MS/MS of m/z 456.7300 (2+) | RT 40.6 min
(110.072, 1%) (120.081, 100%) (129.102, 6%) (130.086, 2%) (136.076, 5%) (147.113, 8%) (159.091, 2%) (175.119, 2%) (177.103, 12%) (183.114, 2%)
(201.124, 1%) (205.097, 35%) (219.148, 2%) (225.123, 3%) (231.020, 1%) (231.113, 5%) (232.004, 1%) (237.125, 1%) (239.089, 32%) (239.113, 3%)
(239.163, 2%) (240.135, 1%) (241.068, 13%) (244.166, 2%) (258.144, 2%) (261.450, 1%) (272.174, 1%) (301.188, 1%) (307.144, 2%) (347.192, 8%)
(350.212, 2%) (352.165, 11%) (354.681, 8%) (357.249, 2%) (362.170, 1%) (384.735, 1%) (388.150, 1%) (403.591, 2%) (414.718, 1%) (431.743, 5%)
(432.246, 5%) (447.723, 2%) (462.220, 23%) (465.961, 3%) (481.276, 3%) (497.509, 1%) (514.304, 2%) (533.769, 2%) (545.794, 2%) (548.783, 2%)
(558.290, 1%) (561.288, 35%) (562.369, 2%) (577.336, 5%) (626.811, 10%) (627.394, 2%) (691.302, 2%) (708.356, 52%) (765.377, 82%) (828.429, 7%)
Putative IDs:
1. FGFVDAQ(deam)K, good
Theoretical neutral mass: 911.4389 Da
Precursor mass error: +7.2 ppm
Intensity explained: 73%
Bonds covered: 6 of 7
Measured neutral mass: 911.445 Da
Order not shown by the fragments: A6-Q7
Fragment ions:
(110.072, 1%) [unknown] (120.081, 100%) [imm F] (129.102, 6%) [y1-H2O] (130.086, 2%) [y1-NH3] (136.076, 5%) [unknown] (147.113, 8%) [y1] (159.091, 2%) [unknown] (175.119, 2%) [unknown] (177.103, 12%) [a2] (183.114, 2%) [unknown]
(201.124, 1%) [unknown] (205.097, 35%) [b2] (219.148, 2%) [unknown] (225.123, 3%) [unknown] (231.020, 1%) [unknown] (231.113, 5%) [unknown] (232.004, 1%) [unknown] (237.125, 1%) [unknown] (239.089, 32%) [unknown] (239.113, 3%) [unknown]
(239.163, 2%) [unknown] (240.135, 1%) [unknown] (241.068, 13%) [unknown] (244.166, 2%) [unknown] (258.144, 2%) [y2-H2O] (261.450, 1%) [unknown] (272.174, 1%) [unknown] (301.188, 1%) [unknown] (307.144, 2%) [unknown] (347.192, 8%) [y3]
(350.212, 2%) [unknown] (352.165, 11%) [b3] (354.681, 8%) [y6++] (357.249, 2%) [unknown] (362.170, 1%) [internal FVD] (384.735, 1%) [unknown] (388.150, 1%) [unknown] (403.591, 2%) [unknown] (414.718, 1%) [unknown] (431.743, 5%) [unknown]
(432.246, 5%) [unknown] (447.723, 2%) [precursor-H2O++] (462.220, 23%) [y4] (465.961, 3%) [unknown] (481.276, 3%) [unknown] (497.509, 1%) [unknown] (514.304, 2%) [unknown] (533.769, 2%) [unknown] (545.794, 2%) [unknown] (548.783, 2%) [unknown]
(558.290, 1%) [unknown] (561.288, 35%) [y5] (562.369, 2%) [unknown] (577.336, 5%) [unknown] (626.811, 10%) [unknown] (627.394, 2%) [unknown] (691.302, 2%) [unknown] (708.356, 52%) [y6] (765.377, 82%) [y7] (828.429, 7%) [unknown]

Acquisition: The sample was prepared from Homo sapiens. enzyme=trypsin. MS/MS fragmentation: HCD.